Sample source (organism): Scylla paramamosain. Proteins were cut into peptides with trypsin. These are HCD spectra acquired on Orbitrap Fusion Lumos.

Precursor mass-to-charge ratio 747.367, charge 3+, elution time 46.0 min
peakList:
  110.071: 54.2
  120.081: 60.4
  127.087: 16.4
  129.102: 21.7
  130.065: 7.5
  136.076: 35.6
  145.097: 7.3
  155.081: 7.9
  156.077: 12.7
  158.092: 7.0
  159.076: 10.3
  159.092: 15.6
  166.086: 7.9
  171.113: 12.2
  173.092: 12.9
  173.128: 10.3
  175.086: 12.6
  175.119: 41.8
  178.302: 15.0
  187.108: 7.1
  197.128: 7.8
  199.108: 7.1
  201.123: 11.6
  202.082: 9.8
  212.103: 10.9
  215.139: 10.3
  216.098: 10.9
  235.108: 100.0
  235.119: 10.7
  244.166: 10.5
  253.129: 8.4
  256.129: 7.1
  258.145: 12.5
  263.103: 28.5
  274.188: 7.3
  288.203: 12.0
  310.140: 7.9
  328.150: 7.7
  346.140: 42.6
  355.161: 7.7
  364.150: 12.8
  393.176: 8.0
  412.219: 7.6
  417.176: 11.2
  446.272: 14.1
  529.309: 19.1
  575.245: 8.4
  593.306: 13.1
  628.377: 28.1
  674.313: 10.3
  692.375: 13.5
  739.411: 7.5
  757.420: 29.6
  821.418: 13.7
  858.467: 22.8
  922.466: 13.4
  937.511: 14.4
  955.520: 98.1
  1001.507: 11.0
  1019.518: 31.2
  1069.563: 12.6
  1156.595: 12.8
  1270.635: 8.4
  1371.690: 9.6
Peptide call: DFTATGVITNSNPTEVM[Oxidation]ATVR, secure
PTMs: oxidation on M17 | Chemical formula: C94H154N26O35S | Share of listed intensity explained: 62% | Bond coverage: 10 of 20 | Protein match: Tyrosinase copper-binding domain-containing protein (O3P69_015327, A0AAW0T3R8) | Residues: 482-502 | Species: Scylla paramamosain | Measured neutral mass: 2239.079 Da
Identified fragments: 175.119: y1+; 274.188: y2+; 446.272: y4+; 593.306: y5+; 692.375: y6+; 821.418: y7+; 922.466: y8+; 1019.518: y9+; 263.103: b2+; 364.150: b3+; 158.092: y1-NH3+; 529.309: y5-CH4SO+; 628.377: y6-CH4SO+; 757.420: y7-CH4SO+; 858.467: y8-CH4SO+; 955.520: y9-CH4SO+; 1001.507: y9-H2O+; 1069.563: y10-CH4SO+; 1156.595: y11-CH4SO+; 1270.635: y12-CH4SO+; 1371.690: y13-CH4SO+; 346.140: b3-H2O+; 417.176: b4-H2O+; 575.245: b6-H2O+; 674.313: b7-H2O+; 235.108: a2+; 258.145: int(TGV); 310.140: int(PTE-H2O); 328.150: int(PTE); 120.081: Imm-F